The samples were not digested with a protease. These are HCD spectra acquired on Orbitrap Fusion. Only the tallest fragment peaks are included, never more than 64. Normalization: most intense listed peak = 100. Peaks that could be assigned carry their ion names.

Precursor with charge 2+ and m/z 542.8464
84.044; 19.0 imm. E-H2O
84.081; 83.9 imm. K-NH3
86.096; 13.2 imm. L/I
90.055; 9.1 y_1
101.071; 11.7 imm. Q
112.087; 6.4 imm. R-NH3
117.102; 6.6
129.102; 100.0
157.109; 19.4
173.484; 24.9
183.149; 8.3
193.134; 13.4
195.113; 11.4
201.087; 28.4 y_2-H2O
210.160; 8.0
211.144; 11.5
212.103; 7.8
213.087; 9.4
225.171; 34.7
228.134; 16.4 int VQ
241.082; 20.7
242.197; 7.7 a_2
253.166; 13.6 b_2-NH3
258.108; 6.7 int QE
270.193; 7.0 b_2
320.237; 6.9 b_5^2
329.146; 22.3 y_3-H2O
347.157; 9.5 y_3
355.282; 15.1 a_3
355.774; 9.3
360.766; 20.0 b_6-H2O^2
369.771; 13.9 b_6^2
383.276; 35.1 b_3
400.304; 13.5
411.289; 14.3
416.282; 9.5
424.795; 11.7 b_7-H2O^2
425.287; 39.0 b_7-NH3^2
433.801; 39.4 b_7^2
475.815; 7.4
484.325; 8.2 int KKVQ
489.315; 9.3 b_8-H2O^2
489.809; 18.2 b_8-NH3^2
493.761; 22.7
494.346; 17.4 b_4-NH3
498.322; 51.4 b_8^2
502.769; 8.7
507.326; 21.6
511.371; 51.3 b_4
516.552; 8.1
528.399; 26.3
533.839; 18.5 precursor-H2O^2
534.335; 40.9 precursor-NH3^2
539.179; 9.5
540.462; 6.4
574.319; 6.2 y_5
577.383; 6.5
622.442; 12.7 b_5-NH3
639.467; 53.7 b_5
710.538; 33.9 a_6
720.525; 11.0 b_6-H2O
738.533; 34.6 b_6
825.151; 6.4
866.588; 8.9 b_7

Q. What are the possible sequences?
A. RLIKKVQEA
Confidence in the match: confident, 99%